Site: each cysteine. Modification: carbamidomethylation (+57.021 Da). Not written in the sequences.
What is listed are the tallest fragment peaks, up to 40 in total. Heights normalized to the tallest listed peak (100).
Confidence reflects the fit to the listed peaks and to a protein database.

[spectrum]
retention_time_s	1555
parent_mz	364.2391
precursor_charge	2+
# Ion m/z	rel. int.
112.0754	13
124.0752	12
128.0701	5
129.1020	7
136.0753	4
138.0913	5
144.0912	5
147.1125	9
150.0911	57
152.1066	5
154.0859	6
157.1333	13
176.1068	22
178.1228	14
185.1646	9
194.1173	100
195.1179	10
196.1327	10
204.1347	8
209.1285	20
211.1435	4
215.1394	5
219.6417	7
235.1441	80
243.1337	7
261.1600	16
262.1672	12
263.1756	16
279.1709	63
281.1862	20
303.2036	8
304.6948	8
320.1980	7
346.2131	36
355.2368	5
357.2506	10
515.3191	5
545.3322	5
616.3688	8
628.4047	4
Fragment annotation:
129.1020  y_1-H2O+
147.1125  y_1+
185.1646  a_2+
355.2368  precursor-H2O++
357.2506  y_3+
515.3191  y_5+
628.4047  y_6+
First choice: VLASPLK
Confidence: strong
Close rivals: none close
Theoretical neutral mass: 726.4640 Da; Precursor error: -0.5 ppm; Matched intensity: 7%; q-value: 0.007; Order not fixed by the main ion series: A3-S4, P5-L6

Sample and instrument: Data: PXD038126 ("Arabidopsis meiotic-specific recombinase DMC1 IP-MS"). The sample was obtained from Arabidopsis thaliana. Sample conditions: treatment: anti-FLAG immunoprecipitation. Protease used: trypsin. MS instrument: Orbitrap Fusion Lumos | fragmentation: HCD.